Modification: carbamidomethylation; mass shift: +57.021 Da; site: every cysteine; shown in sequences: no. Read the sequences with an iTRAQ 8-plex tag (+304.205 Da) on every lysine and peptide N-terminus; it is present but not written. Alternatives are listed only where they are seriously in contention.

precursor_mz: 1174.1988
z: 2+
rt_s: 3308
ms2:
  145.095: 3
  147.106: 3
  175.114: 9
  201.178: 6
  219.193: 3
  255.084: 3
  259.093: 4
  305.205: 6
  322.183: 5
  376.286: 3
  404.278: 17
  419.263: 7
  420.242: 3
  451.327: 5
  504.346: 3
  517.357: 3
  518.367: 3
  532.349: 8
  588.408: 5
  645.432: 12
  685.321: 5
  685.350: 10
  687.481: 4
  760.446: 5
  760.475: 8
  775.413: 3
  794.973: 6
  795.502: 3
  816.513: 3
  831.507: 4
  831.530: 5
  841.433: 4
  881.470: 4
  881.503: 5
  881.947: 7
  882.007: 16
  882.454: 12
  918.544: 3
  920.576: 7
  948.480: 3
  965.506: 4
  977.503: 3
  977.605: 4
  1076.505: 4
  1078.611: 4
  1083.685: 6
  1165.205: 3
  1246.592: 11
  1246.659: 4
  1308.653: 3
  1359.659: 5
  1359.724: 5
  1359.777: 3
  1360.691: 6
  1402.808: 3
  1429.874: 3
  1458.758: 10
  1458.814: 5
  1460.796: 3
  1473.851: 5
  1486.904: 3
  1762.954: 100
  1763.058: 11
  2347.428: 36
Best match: NLLWSTTGSPLIPLVEFR [very likely]
Elemental formula: C103[13C]7H175N26[15N]O29 | Mass error: +24.5 ppm | Source protein: UspA domain-containing protein (Ahy_B03g068313, A0A445A9G8) | Residues: 50-67 | Taxon: Arachis hypogaea | Neutral mass: 2346.383 Da
Explained peaks:
322.183 y2
419.263 b1
504.346 a2
532.349 b2
645.432 b3
760.446 y6
831.507 b4
918.544 b5
1083.685 y9
1246.659 b9-H2O

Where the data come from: Organism(s): Arachis hypogaea. Sample details: run type: fraction series; material: shell; extract: high-pH reversed-phase peptide fraction; itraq channels: mixed treatment conditions. Protease: trypsin. The measurements were made on TripleTOF 5600.